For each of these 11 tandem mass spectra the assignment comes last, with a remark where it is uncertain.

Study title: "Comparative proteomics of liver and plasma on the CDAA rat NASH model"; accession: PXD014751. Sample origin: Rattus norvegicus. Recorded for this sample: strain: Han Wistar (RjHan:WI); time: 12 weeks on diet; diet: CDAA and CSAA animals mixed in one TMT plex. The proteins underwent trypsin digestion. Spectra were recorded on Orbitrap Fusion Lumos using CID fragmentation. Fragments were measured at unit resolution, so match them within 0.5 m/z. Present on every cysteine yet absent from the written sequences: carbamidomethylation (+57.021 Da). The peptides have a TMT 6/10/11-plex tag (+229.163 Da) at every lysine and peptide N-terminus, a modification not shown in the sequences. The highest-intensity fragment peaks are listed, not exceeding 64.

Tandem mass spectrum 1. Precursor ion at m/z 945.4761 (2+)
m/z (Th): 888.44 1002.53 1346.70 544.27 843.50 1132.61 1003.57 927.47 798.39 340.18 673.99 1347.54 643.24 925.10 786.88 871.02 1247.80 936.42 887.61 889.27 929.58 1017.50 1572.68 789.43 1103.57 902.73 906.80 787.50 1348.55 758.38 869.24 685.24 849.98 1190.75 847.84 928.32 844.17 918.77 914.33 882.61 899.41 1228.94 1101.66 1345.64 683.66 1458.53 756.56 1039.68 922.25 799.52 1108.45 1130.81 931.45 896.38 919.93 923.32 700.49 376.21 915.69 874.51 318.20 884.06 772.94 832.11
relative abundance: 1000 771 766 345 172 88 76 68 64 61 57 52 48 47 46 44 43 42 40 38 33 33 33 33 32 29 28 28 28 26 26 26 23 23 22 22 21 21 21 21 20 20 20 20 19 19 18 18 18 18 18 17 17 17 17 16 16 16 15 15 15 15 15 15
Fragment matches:
m/z 318.20: y2 +LW
m/z 544.27: y4 +PE
m/z 758.38: y6 +DV
m/z 1002.53: y8 +PF
m/z 789.43: b5
m/z 888.44: b6 +V
m/z 1132.61: b8 +PF
m/z 1346.70: b10 +DV
m/z 1572.68: b12 +PE
m/z 843.50: b13^2 +L
m/z 936.42: precursor-H2O^2
m/z 889.27: b6+i
m/z 1003.57: y8+i
m/z 1347.54: b10+i
Leading candidate: TSNQEVPFDVPELW (0.90)

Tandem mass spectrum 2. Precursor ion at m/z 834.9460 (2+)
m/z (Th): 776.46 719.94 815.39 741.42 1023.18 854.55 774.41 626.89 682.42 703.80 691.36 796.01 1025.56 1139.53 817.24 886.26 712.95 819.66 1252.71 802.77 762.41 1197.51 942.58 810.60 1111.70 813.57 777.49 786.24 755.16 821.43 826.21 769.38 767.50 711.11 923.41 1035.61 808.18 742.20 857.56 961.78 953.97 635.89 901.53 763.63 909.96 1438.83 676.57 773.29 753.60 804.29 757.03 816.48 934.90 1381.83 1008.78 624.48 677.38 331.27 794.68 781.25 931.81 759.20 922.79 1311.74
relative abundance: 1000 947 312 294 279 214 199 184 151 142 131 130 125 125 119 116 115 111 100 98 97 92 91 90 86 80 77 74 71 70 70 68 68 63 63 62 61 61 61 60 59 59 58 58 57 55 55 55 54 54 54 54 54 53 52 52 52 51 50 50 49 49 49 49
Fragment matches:
m/z 854.55: y8
m/z 331.27: b1 +T
m/z 815.39: b5
m/z 1025.56: b7 +PL
m/z 1139.53: b8 +N
m/z 1252.71: b9 +L
m/z 1381.83: b10 +E
m/z 1438.83: b11 +G
m/z 816.48: b5+i
Leading candidate: TPEEEPLNLEGLV (0.90)

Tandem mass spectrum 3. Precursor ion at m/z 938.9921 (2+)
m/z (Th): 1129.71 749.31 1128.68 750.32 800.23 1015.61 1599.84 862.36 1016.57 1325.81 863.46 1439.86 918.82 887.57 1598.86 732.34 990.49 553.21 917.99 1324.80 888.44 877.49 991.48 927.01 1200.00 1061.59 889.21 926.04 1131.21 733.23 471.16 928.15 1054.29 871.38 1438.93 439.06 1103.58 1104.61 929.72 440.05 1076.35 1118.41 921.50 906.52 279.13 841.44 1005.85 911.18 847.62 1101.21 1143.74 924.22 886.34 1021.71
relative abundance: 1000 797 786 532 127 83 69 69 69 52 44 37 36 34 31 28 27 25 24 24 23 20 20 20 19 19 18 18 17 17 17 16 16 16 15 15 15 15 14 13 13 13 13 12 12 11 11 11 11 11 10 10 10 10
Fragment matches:
m/z 279.13: y2 +PY
m/z 553.21: y4 +NC
m/z 749.31: y6 +PV
m/z 862.36: y7 +I
m/z 990.49: y8 +Q
m/z 887.57: b6
m/z 1015.61: b7 +Q
m/z 1128.68: b8 +I
m/z 1324.80: b10 +PV
m/z 1598.86: b12 +NC
m/z 732.34: y6-NH3
m/z 733.23: y6-NH3+i
m/z 863.46: y7+i
m/z 888.44: b6+i
m/z 991.48: y8+i
m/z 1016.57: b7+i
Leading candidate: LGPNYLQIPVNCPY (0.99)

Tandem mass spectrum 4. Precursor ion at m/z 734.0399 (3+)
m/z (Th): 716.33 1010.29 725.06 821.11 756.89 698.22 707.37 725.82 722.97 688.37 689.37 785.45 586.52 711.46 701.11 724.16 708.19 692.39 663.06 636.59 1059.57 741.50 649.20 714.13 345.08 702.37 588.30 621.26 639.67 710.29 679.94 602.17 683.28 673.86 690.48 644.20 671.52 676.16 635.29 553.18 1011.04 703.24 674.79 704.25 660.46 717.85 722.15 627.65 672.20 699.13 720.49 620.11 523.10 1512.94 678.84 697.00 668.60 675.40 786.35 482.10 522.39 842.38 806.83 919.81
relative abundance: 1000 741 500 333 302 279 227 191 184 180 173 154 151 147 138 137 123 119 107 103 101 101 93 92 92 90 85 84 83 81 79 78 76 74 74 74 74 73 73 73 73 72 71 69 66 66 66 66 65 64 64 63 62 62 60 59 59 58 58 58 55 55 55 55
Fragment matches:
m/z 345.08: y2 +YY
m/z 688.37: y6
m/z 741.50: b4
m/z 842.38: b5 +T
m/z 586.52: b8^2 +AEE
m/z 678.84: b10^2 +QG
m/z 707.37: b11^2 +G
m/z 1512.94: b12 +V
m/z 756.89: b12^2
m/z 785.45: b13^2 +G
m/z 821.11: b14^2 +A
m/z 1010.29: b17^2 +SQY
Leading candidate: LVLWTAEEQGGVGASQYY (0.60) or another sequence or form (0.40)

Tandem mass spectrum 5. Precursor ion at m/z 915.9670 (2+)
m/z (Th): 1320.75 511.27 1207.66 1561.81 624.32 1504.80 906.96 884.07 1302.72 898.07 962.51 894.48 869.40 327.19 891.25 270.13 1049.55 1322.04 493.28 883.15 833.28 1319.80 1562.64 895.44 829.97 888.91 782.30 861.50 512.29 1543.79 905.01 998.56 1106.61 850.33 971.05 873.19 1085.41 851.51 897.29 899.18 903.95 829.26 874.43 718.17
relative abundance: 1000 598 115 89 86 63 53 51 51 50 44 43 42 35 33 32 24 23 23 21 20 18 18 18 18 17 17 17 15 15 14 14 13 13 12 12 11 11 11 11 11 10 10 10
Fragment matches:
m/z 270.13: y3 +PPG
m/z 327.19: y4 +G
m/z 511.27: y6 +PS
m/z 624.32: y7 +L
m/z 869.40: y10 +SGT
m/z 962.51: b7
m/z 1049.55: b8 +S
m/z 1106.61: b9 +G
m/z 1207.66: b10 +T
m/z 1320.75: b11 +L
m/z 1504.80: b13 +PS
m/z 1561.81: b14 +G
m/z 493.28: y6-H2O
m/z 1302.72: b11-H2O
m/z 1543.79: b14-H2O
m/z 906.96: precursor-H2O^2
m/z 512.29: y6+i
m/z 1562.64: b14+i
Leading candidate: TLSQSSESGTLPSGPPG (0.99)

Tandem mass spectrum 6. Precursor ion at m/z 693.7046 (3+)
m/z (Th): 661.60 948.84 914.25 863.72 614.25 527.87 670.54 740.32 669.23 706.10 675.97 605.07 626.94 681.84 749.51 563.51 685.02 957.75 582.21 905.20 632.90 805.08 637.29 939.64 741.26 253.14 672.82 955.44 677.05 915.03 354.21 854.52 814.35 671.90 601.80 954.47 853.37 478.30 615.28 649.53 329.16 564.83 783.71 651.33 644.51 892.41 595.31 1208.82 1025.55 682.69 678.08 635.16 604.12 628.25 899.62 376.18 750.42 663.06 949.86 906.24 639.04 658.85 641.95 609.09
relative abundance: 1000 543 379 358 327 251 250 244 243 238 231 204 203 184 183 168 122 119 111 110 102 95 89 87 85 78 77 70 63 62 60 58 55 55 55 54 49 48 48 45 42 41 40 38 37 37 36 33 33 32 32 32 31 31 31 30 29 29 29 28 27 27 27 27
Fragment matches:
m/z 253.14: y2 +SF
m/z 354.21: y3 +T
m/z 582.21: y5 +EV
m/z 669.23: y6 +S
m/z 740.32: y7 +A
m/z 853.37: y8 +I
m/z 954.47: y9 +T
m/z 1025.55: y10 +A
m/z 329.16: b1 +V
m/z 955.44: b7
m/z 527.87: b8^2 +V
m/z 563.51: b9^2 +A
m/z 670.54: b11^2 +TI
m/z 706.10: b12^2 +A
m/z 749.51: b13^2 +S
m/z 863.72: b15^2 +EV
m/z 914.25: b16^2 +T
m/z 957.75: b17^2 +S
m/z 651.33: y6-H2O
m/z 605.07: b10-H2O^2
m/z 661.60: b11-H2O^2
m/z 805.08: b14-H2O^2
m/z 905.20: b16-H2O^2
m/z 948.84: b17-H2O^2
m/z 614.25: b4 or b10^2
m/z 741.26: y7+i
Leading candidate: VSVVPDEVATIASEVTSF (0.90)

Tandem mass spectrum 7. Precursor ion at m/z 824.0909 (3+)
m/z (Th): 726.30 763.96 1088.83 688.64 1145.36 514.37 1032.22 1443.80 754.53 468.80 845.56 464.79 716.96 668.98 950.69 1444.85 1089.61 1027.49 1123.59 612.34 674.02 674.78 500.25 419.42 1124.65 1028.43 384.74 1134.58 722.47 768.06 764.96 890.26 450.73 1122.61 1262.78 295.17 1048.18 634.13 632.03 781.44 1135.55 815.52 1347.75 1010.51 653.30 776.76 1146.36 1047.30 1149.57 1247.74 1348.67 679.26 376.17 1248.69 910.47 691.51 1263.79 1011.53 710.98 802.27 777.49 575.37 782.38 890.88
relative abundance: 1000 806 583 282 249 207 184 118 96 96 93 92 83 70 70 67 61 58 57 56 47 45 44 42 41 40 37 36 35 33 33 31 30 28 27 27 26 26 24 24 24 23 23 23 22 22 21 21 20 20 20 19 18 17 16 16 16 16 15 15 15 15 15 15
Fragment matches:
m/z 295.17: y2 +LY
m/z 781.44: y6
m/z 1134.58: y9 +SEH
m/z 1247.74: y10 +L
m/z 674.02: y11^2 +V
m/z 1443.80: y12 +P
m/z 722.47: y12^2
m/z 653.30: b4
m/z 384.74: b5^2 +D
m/z 464.79: b6^2 +C
m/z 1027.49: b7 +V
m/z 514.37: b7^2
m/z 612.34: b9^2 +PV
m/z 668.98: b10^2 +L
m/z 845.56: b13^2 +SEH
m/z 950.69: b15^2 +PL
m/z 1032.22: b16^2 +Y
m/z 688.64: b16^3
m/z 1088.83: b17^2 +I
m/z 726.30: b17^3
m/z 1145.36: b18^2 +L
m/z 763.96: b18^3
m/z 1010.51: b7-NH3
m/z 782.38: y6+i
m/z 1011.53: b7-NH3+i
m/z 1028.43: b7+i
m/z 1135.55: y9+i
m/z 1248.69: y10+i
m/z 1444.85: y12+i
Leading candidate: AQSHDCVPVLSEHPLYILY (0.99)

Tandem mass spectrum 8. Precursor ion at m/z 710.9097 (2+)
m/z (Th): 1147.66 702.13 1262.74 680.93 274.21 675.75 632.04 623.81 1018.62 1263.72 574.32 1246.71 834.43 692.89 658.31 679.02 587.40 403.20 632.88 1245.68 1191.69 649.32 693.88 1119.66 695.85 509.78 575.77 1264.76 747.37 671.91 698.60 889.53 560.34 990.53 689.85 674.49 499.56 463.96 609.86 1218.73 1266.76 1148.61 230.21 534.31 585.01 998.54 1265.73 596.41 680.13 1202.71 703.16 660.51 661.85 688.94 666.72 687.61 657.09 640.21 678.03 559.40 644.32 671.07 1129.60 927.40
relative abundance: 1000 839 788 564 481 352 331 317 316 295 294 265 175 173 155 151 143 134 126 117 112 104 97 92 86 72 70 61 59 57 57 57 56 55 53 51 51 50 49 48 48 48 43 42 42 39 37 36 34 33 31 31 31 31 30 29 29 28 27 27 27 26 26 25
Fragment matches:
m/z 274.21: y2 +VR
m/z 403.20: y3 +E
m/z 747.37: y6 +SQE
m/z 834.43: y7 +S
m/z 587.40: b1 +K
m/z 674.49: b2 +S
m/z 889.53: b4 +SQ
m/z 1018.62: b5 +E
m/z 1147.66: b6 +E
m/z 574.32: b6^2
m/z 1246.71: b7 +V
m/z 623.81: b7^2
m/z 1129.60: b6-H2O
m/z 559.40: a1
m/z 1119.66: a6
m/z 1218.73: a7
m/z 702.13: precursor-H2O^2
m/z 1148.61: b6+i
Leading candidate: KSSQEEVR (0.99)

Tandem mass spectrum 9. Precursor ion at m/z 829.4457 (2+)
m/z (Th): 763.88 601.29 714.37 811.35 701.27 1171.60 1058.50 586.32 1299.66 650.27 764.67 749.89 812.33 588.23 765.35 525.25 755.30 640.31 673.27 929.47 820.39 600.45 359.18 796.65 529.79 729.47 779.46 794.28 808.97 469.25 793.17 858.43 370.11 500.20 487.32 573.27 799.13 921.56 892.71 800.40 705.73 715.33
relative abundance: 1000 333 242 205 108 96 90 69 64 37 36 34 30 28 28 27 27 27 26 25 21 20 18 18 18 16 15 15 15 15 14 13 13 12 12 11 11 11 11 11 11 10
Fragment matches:
m/z 359.18: y3 +QVL
m/z 487.32: y4 +Q
m/z 1171.60: b8
m/z 1299.66: b9 +Q
m/z 701.27: a4
m/z 1058.50: y9 or b7
m/z 820.39: precursor-H2O^2
Leading candidate: LQEEEAELQQVL (0.90)

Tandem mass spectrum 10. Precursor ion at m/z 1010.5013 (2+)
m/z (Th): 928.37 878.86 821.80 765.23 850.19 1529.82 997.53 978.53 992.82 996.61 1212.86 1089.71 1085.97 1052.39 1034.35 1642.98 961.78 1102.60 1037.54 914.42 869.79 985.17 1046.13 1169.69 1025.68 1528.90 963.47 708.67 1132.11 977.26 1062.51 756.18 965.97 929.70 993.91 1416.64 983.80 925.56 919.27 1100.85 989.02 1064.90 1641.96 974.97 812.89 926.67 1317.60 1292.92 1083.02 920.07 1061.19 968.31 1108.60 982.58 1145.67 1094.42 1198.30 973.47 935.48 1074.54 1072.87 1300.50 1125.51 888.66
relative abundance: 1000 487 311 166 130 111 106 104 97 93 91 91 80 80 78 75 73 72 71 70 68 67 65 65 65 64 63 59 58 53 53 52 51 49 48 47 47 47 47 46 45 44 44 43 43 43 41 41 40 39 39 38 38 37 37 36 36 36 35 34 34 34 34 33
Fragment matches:
m/z 1529.82: y15
m/z 1025.68: b8
m/z 1528.90: b13
m/z 1641.96: b14 +L
m/z 997.53: a8
Leading candidate: GGFSGNFEGEGFILGGVF (0.60) or another sequence or form (0.40)

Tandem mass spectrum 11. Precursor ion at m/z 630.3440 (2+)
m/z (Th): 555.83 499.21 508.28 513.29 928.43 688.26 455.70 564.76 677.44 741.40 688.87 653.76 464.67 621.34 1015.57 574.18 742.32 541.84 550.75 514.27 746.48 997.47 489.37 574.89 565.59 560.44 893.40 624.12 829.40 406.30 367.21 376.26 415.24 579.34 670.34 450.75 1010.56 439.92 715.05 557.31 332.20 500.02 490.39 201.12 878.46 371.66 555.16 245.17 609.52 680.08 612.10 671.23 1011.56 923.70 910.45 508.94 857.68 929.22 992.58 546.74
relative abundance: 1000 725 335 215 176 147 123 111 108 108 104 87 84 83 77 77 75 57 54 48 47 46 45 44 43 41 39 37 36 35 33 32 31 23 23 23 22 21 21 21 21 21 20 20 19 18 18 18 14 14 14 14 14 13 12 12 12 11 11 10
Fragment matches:
m/z 332.20: y3 +SLL
m/z 893.40: y8
m/z 367.21: b1 +H
m/z 579.34: b3 +PD
m/z 829.40: b5 +YS
m/z 928.43: b6 +V
m/z 1015.57: b7 +S
m/z 508.28: b7^2
m/z 564.76: b8^2 +L
m/z 455.70: b6-H2O^2
m/z 997.47: b7-H2O
m/z 499.21: b7-H2O^2
m/z 555.83: b8-H2O^2
m/z 464.67: b6^2 or b2
m/z 621.34: precursor-H2O^2
Leading candidate: HPDYSVSLL (0.99)